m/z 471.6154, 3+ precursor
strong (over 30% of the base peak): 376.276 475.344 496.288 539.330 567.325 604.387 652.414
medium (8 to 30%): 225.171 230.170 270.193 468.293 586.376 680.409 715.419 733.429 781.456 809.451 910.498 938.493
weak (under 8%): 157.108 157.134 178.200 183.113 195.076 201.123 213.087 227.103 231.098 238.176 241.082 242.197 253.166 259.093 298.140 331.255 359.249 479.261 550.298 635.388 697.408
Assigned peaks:
376.276: y1
475.344: y2
238.176: y2++
604.387: y3
733.429: y4
270.193: b2
496.288: b4
567.325: b5
680.409: b6
809.451: b7
938.493: b8
359.249: y1-NH3
586.376: y3-H2O
715.419: y4-H2O
253.166: b2-NH3
479.261: b4-NH3
550.298: b5-NH3
242.197: a2
468.293: a4
539.330: a5
652.414: a6
781.456: a7
910.498: a8
227.103: internal PE
231.098: internal EE-CO
241.082: internal EE-H2O
259.093: internal EE
298.140: internal PEA
230.170: tag ion
Leading candidate: RLPEAIEEVK[TMT6plex] [near certain]
PTMs: a TMT 6/10/11-plex tag on K10 | Elemental formula: C60[13C]4H110N15[15N]O19 | Monoisotopic mass: 1411.8238 Da | Intensity explained: 95% | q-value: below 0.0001 | Protein match: Glyoxylate reductase/hydroxypyruvate reductase (Grhpr, Q91Z53) | Location: 125-134 | Species: Mus musculus | Observed mass: 1411.824 Da | Stretches of unproven order: R1-L2, P3-E4

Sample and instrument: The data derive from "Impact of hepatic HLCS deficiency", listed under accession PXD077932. The sample analysed here came from Mus musculus. Experimental condition: run type: fraction series; material: liver; genotype: Hlcs floxed; time: 24 h fasted; tmt mix: eGFP-injected control and iCre-injected Hlcs liver knockout; fraction: 12. The proteins underwent trypsin digestion. Data were collected with HCD fragmentation on Orbitrap Fusion Lumos.